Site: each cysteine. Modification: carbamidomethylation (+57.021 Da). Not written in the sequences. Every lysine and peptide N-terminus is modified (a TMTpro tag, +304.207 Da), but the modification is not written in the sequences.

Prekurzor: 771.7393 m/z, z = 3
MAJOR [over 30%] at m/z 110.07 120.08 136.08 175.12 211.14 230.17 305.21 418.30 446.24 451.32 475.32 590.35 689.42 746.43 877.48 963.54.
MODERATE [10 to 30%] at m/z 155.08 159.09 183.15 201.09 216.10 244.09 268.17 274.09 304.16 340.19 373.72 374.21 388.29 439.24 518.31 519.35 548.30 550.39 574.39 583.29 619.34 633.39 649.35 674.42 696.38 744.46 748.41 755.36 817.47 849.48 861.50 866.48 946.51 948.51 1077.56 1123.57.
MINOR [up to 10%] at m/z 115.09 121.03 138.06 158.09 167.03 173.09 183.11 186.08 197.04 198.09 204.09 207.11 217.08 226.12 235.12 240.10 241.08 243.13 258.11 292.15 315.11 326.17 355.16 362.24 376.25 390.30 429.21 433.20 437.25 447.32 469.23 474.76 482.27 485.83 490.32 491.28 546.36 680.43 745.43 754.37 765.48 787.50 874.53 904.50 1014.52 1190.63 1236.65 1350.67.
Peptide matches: {"LGDVGMAELCPGLLHPSSR": "secure"}
Theoretical neutral mass: 2312.1942 Da
Mass error: +0.8 ppm
Bonds covered: 15 of 18
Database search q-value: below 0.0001
Source protein: Ribonuclease inhibitor (RNH1, P13489)
Taxon: Homo sapiens
Precursor neutral mass: 2312.196 Da
Peak annotations:
  746.43 b5
  963.54 y9
  110.07 immonium H
  446.24 y4
  175.12 y1
  590.35 b3
  689.42 b4
  877.48 b6
  305.21 whole tag
  475.32 b2
  418.30 b1
  1077.56 b8
  583.29 y5
  201.09 internal AE
  1123.57 y10
  948.51 b7
  155.08 internal PG
  696.38 y6
  866.48 y8
  518.31 internal PGLLH
  268.17 internal PGL
  946.51 y9-NH3
  849.48 a6
  1236.65 y11
  390.30 a1
  429.21 y4-NH3
  1190.63 b9
  235.12 internal HP
  158.09 y1-NH3
  173.09 internal AE-CO
  292.15 y5²⁺
  482.27 y9²⁺
  315.11 internal CPG
  447.32 a2
  243.13 internal EL
  1350.67 b10

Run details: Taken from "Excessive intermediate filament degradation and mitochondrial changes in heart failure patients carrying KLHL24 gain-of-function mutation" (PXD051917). The sample is from Homo sapiens. The protease used was trypsin. The peptide ions were fragmented by HCD; the mass spectrometer was Orbitrap Exploris 480.